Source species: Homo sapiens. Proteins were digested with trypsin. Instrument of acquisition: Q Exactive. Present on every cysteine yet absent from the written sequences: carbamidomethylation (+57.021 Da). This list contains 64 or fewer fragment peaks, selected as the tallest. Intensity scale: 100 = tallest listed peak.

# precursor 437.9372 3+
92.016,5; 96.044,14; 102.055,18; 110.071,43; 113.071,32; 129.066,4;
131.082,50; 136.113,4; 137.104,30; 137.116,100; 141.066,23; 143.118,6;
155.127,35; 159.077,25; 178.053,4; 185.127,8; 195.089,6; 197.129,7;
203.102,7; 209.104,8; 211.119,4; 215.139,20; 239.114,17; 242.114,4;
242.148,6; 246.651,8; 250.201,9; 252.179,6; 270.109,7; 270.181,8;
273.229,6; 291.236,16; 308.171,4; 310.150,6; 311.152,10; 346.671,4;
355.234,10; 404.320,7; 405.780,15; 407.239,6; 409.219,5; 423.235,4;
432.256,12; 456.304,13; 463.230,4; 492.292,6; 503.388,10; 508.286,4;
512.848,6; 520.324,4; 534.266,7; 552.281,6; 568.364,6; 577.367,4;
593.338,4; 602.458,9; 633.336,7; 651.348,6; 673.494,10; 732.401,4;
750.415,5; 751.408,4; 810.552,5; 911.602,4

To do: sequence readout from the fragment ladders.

The precursor, m/z 437.9372 with charge state 3+, has neutral mass 1310.790 Da.

y ladder (C-terminus first), start = water + proton (19.018):
y1 155.127: +136.109 = K(+8.01)
y2 291.236: +136.109 = K(+8.01)
y3 404.320: +113.084 = L/I
y4 503.388: +99.068 = V
y5 602.458: +99.070 = V
y6 673.494: +71.036 = A
y7 810.552: +137.058 = H
y8 911.602: +101.050 = T
Gap from the last y ion to MH+: 400.20 = a gap, not read here

These steps get as far as <400.20>THAVVLK[Label:13C(6)15N(2)]K[Label:13C(6)15N(2)], leaving the gaps open. L = Leu or Ile.

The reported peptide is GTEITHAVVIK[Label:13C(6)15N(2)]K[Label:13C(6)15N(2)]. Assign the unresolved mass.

- GTEI: calculated 400.196, observed 400.20
Its calculated mass is 1310.789 Da, and the precursor gives 1310.790.

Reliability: very strong
Peak annotations: 155.127 y1, 291.236 y2, 404.320 y3, 503.388 y4, 602.458 y5, 673.494 y6, 810.552 y7, 405.780 y7(2+), 911.602 y8, 456.304 y8(2+), 512.848 y9(2+), 577.367 y10(2+), 159.077 b2, 137.116 y1-H2O, 568.364 y10-H2O(2+), 141.066 b2-H2O, 270.109 b3-H2O, 311.152 b6-H2O(2+), 346.671 b7-H2O(2+), 131.082 a2, 197.129 int IT-H2O, 209.104 int HA, 211.119 int TH-CO, 215.139 int IT, 239.114 int TH, 250.201 int IK[Label:13C(6)15N(2)], 270.181 int AVV, 308.171 int HAV, 310.150 int THA, 407.239 int HAVV, 409.219 int THAV, 423.235 int ITHA, 102.055 immonium E, 110.071 immonium H